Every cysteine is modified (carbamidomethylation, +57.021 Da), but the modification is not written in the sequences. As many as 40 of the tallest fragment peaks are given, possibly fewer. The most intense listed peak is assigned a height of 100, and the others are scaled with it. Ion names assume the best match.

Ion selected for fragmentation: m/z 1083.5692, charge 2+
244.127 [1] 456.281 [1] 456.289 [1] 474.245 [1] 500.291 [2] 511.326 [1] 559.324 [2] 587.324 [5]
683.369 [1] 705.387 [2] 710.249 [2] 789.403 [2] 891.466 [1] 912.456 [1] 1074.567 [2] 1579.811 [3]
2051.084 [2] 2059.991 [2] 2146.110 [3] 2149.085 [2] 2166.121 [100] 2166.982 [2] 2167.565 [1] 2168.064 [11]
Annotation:
| m/z | ion |
|---|---|
| 1579.811 | y14 |
| 912.456 | y16^2+ +IM |
| 2051.084 | y18 +KV |
| 244.127 | b2 +DK |
| 456.281 | b4 +VI |
| 587.324 | b5 +M |
| 559.324 | a5 |
| 1074.567 | precursor-H2O^2+ |
| 2166.121 | precursor |
Best hit: DKVIMPTEAMVLNTFESIK
Est. probability: 90%
PTMs: none | Theoretical neutral mass: 2165.1112 Da | Error: +5.8 ppm | Explained intensity: 77% | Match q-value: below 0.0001 | Organism: Chryseobacterium nematophagum | Order taken from the database: P6-K19

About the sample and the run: The sample analysed here came from Chryseobacterium nematophagum. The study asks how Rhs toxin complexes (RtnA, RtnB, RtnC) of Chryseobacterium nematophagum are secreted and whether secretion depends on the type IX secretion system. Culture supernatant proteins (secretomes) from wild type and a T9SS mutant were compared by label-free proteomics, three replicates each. Sample conditions: material: culture supernatant (secreted proteins); time: overnight culture; extract: TCA precipitation. The peptides result from digestion with trypsin. For these measurements the instrument was timsTOF HT.